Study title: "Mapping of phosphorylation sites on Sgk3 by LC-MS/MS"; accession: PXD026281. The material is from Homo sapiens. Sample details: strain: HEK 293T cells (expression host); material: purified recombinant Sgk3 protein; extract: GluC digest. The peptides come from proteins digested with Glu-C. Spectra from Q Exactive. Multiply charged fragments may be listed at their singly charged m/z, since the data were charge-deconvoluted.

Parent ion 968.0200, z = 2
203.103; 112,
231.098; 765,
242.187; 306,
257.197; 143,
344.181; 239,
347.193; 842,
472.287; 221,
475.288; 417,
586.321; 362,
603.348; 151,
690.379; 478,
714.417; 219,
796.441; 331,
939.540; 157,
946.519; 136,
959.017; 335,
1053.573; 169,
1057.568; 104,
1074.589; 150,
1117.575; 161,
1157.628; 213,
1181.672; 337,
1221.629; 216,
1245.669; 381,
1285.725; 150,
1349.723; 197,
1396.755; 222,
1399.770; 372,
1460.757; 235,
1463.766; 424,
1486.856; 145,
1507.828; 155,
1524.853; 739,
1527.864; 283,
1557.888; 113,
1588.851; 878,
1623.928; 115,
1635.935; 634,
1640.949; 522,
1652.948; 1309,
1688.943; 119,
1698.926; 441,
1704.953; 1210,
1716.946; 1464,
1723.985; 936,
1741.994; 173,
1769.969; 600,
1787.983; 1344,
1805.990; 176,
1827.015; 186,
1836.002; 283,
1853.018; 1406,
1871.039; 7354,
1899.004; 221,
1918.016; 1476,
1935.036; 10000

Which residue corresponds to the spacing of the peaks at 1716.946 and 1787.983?
They sit 71.037 apart, and that matches alanine (A) (residue mass 71.037).

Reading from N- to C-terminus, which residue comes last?
E (glutamate).

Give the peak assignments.
347.193 [y3 +KAE]; 475.288 [y4 +K]; 603.348 [y5 +Q]; 690.379 [y6 +S]; 1074.589 [y9 +QQK]; 1221.629 [y10 +M[Oxidation]]; 1349.723 [y11 +K]; 1463.766 [y12 +N]; 796.441 [y13^2+ +K]; 1704.953 [y14 +I]; 231.098 [b2 +TE]; 344.181 [b3 +I]; 586.321 [b5 +KN]; 714.417 [b6 +K]; 1117.575 [b9 +M[Oxidation]QQ]; 1245.669 [b10 +K]; 1460.757 [b12 +SQ]; 1588.851 [b13 +K]; 1716.946 [b14 +K]; 1787.983 [b15 +A]; 1057.568 [y9-NH3]; 1157.628 [y10-CH4SO]; 1285.725 [y11-CH4SO]; 1399.770 [y12-CH4SO]; 1527.864 [y13-CH4SO]; 1640.949 [y14-CH4SO]; 1053.573 [b9-CH4SO]; 1181.672 [b10-CH4SO]; 1396.755 [b12-CH4SO]; 1524.853 [b13-CH4SO]; 1652.948 [b14-CH4SO]; 1698.926 [b14-H2O]; 1723.985 [b15-CH4SO]; 1769.969 [b15-H2O]; 203.103 [a2]; 1688.943 [a14]; 959.017 [precursor-H2O^2+]; 1935.036 [precursor]; 472.287 [internal-KSQK]

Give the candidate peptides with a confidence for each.
TEIKNKM[Oxidation]QQKSQKKAE, secure

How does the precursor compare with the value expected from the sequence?
0.0 ppm, based on a calculated m/z of 968.0200.